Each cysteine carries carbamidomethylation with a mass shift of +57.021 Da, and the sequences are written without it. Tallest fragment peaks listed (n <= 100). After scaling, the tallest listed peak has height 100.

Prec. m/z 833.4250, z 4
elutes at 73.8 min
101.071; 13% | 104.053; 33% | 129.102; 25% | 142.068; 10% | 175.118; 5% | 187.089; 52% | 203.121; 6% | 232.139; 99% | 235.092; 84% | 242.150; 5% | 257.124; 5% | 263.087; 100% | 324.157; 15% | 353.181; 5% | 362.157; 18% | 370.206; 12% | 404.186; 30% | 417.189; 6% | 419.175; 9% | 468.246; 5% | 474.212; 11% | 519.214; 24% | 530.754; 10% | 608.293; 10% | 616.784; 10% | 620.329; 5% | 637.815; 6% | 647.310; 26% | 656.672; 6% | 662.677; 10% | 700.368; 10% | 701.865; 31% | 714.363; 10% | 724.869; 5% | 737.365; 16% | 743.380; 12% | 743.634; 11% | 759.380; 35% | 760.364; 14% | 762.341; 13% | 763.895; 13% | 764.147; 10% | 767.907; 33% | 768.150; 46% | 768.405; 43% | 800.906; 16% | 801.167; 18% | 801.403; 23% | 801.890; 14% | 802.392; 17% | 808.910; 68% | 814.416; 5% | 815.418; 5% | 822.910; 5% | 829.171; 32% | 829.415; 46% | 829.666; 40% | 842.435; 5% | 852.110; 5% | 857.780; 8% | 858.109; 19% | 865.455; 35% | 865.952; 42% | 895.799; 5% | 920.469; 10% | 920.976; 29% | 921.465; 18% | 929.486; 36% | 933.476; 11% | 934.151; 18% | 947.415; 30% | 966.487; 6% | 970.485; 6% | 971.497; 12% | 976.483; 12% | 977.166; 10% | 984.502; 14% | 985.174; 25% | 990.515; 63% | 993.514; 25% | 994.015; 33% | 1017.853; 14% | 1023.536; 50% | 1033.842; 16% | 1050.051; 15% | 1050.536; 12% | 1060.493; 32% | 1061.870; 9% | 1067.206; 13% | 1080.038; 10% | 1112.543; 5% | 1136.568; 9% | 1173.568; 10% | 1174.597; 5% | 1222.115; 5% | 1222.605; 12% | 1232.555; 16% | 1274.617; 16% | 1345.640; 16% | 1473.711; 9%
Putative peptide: MMVGNNLKDTQLQQIVDKTIINADKDGDGR, probability 99%
Monoisotopic mass: 3329.6708 Da | Cleavages seen: 25 of 29 | From protein: Calcineurin subunit B type 1 (PPP3R1, P63098) | Organism: Homo sapiens
Peak identities: 101.071 [Q immonium] | 104.053 [M immonium] | 175.118 [y1] | 232.139 [y2] | 235.092 [a2] | 242.150 [internal-QL] | 257.124 [internal-QQ] | 263.087 [b2] | 324.157 [y6++] | 362.157 [b3] | 370.206 [internal-QLQ] | 404.186 [y4] | 417.189 [y8++] | 419.175 [b4] | 468.246 [y13+++] | 474.212 [y9++] | 519.214 [y5] | 530.754 [y10++] | 616.784 [b11++] | 637.815 [y12++] | 647.310 [y6] | 662.677 [y18+++] | 700.368 [y19+++] | 701.865 [y13++] | 737.365 [b13++] | 759.380 [y14++] | 762.341 [y7] | 801.403 [b14++] | 808.910 [y15++] | 829.171 [parent-NH3++++] | 829.415 [parent-NH3++++ M+1] | 829.666 [parent-NH3++++ M+2] | 857.780 [y23+++] | 858.109 [y23+++ M+1] | 865.455 [y16++] | 865.952 [y16++ M+1] | 920.469 [y17-H2O++] | 920.976 [y17-NH3++] | 929.486 [y17++] | 933.476 [y25+++] | 947.415 [y9] | 971.497 [y26+++] | 984.502 [y18-H2O++] | 990.515 [y27+++] | 993.514 [y18++] | 994.015 [y18++ M+1] | 1023.536 [y28+++] | 1033.842 [b28+++] | 1050.051 [y19++] | 1060.493 [y10] | 1067.206 [y29+++] | 1173.568 [y11] | 1222.115 [y22++] | 1232.555 [b11] | 1274.617 [y12] | 1345.640 [b12] | 1473.711 [b13]

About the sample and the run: The analysed material came from Homo sapiens. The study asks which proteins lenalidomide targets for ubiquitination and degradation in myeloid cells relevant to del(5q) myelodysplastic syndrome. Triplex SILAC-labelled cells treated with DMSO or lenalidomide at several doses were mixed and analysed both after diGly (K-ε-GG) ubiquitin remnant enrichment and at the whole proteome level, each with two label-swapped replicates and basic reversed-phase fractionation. Proteins were digested with trypsin. Spectra were acquired by HCD fragmentation.